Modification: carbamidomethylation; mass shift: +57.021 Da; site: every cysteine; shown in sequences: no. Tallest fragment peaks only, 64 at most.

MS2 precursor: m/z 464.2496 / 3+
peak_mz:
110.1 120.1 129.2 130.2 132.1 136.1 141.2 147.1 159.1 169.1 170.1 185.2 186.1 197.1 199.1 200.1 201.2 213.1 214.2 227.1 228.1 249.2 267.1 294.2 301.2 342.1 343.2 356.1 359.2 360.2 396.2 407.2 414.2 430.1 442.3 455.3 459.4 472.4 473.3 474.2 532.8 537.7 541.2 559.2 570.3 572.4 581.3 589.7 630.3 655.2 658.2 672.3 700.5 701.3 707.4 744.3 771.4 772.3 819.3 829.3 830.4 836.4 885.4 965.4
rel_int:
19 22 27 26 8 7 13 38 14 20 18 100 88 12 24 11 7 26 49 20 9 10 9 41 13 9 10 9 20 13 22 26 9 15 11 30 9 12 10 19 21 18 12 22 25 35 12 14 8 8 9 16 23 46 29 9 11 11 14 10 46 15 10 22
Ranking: {"IVNVEEHYIFK": "high"}
PTMs: none; Elemental formula: C66H99N15O18; Calculated monoisotopic mass: 1389.7293 Da; Intensity explained: 34%; Bond coverage: 9 of 10; Precursor neutral mass: 1389.727 Da
Assignments: {"110.1": "imm. H", "120.1": "imm. F", "129.2": "y1-H2O+", "136.1": "imm. Y", "147.1": "y1+", "185.2": "a2+", "213.1": "b2+", "294.2": "y2+", "407.2": "y3+", "532.8": "y8++", "570.3": "y4+", "589.7": "y9++", "630.3": "y10-H2O++", "707.4": "y5+", "836.4": "y6+", "965.4": "y7+"}

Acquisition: Digestion of the proteins employed trypsin. The peptides were measured on Orbitrap Fusion Lumos. Fragment m/z values are accurate only to about 0.5.